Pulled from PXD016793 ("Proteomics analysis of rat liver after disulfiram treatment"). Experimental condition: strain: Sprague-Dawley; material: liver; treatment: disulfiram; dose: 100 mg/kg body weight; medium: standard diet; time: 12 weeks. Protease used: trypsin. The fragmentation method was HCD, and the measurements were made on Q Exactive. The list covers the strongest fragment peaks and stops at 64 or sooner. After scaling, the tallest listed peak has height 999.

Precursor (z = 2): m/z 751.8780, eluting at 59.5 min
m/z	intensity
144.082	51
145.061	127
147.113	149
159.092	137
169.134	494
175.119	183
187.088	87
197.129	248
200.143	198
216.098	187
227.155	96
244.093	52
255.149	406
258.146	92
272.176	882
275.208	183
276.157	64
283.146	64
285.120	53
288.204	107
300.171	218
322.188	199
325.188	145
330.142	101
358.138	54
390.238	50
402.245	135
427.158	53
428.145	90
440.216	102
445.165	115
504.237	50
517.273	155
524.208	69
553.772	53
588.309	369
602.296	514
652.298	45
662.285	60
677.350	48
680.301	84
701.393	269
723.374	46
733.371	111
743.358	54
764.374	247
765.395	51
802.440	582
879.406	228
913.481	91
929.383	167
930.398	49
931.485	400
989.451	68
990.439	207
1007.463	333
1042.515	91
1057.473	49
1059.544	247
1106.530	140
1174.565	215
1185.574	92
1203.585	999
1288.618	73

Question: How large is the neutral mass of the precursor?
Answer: In daltons, 1501.741, from (m/z − 1.00728) × 2.

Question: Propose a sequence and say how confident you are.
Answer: WLPVQDSGTEDKK [high, 99%]

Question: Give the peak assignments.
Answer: y11 (1203.585), a2 (272.176), y11++ (602.296), int. PV-CO (169.134), y9 (1007.463), int. PV (197.129), y7 (764.374), y8 (879.406), b2 (300.171), y9-NH3 (990.439), int. QD-CO (216.098), y2 (275.208), y1 (147.113), int. PVQ (325.188), y10 (1106.530), imm(W) (159.092), int. SG (145.061), int. PVQD (440.216), y11-H2O (1185.574), y9-H2O (989.451), precursor-NH3++ (743.358), y10++ (553.772), int. QD (244.093), y3 (390.238), y9++ (504.237), y6 (677.350)

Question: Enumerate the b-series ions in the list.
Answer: b2.